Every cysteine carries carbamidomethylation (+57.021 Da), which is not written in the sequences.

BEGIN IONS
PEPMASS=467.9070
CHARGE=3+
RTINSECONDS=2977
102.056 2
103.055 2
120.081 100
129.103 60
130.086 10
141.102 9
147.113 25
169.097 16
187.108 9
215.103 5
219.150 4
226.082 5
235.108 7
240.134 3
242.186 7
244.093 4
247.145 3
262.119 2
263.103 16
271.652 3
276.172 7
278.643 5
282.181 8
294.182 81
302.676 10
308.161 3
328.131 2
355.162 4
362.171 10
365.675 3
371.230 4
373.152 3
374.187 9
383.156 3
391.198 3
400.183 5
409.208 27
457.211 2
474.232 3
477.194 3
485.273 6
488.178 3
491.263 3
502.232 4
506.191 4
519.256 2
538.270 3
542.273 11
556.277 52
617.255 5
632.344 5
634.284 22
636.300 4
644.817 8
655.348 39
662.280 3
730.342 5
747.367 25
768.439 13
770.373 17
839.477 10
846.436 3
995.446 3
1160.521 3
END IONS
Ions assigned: {"147.113": "y1 +K", "294.182": "y2 +F", "409.208": "y3 +D", "556.277": "y4 +F", "278.643": "y4++", "655.348": "y5 +V", "770.373": "y6 +D", "1160.521": "y9 +ENF", "644.817": "y10++ +K", "242.186": "b2 +IK", "371.230": "b3 +E", "485.273": "b4 +N", "632.344": "b5 +F", "747.367": "b6 +D", "374.187": "b6++", "846.436": "b7 +V", "129.103": "y1-H2O", "130.086": "y1-NH3", "276.172": "y2-H2O", "391.198": "y3-H2O", "538.270": "y4-H2O", "636.300": "y10-NH3++", "308.161": "b5-NH3++", "730.342": "b6-NH3", "365.675": "b6-NH3++", "187.108": "int(DV-CO)", "215.103": "int(DV)", "219.150": "int(VF-CO)", "226.082": "int(EN-H2O)", "235.108": "int(FD-CO)", "244.093": "int(EN)", "247.145": "int(VF)", "262.119": "int(NF)", "263.103": "int(FD)", "362.171": "int(FDV)", "477.194": "int(DVFD)", "506.191": "int(ENFD)", "519.256": "int(KENF)", "102.056": "immonium E", "120.081": "immonium F"}
Sequence: IKENFDVFDFK (0.99)
Chemical formula: C67H96N14O19
Calculated monoisotopic mass: 1400.6976 Da
Precursor mass error: +1.1 ppm
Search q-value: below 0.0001
Taxon: Photorhabdus laumondii

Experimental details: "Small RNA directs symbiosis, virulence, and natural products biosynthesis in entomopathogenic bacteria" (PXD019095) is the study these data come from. The sample is from Photorhabdus laumondii. Proteins were proteolysed with trypsin. Acquisition was done on Q Exactive.